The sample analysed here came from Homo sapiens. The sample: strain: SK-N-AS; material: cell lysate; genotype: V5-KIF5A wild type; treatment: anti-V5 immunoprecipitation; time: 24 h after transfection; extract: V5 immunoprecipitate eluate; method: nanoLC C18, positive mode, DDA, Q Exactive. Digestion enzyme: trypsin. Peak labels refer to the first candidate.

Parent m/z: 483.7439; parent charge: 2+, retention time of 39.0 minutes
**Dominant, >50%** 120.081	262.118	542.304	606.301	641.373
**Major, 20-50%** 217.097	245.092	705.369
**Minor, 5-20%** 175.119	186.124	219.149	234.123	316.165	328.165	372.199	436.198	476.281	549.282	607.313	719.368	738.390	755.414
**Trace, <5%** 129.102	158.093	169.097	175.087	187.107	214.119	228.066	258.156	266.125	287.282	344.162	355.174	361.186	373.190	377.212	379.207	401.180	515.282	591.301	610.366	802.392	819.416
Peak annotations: 175.119 y1 | 436.198 y3 | 549.282 y4 | 606.301 y5 | 705.369 y6 | 819.416 y7 | 262.118 b2 | 361.186 b3 | 158.093 y1-NH3 | 258.156 y2-CH4SO | 372.199 y3-CH4SO | 542.304 y5-CH4SO | 641.373 y6-CH4SO | 755.414 y7-CH4SO | 802.392 y7-NH3 | 245.092 b2-NH3 | 344.162 b3-NH3 | 401.180 b4-NH3 | 234.123 a2 | 186.124 int. NV-CO | 214.119 int. NV | 120.081 imm F
Leading candidate: FNVGLNM[Oxidation]R [confident]
Modifications: oxidation on M7 | Formula: C41H67N13O12S | Monoisotopic mass: 965.4753 Da | Precursor mass error: -2.1 ppm | Share of listed intensity explained: 80% | Backbone bonds with an ion: 6 of 7 | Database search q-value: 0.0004 | Protein match: Citron Rho-interacting kinase (CIT, O14578) | Position in protein: 1365-1372 | Organism: Homo sapiens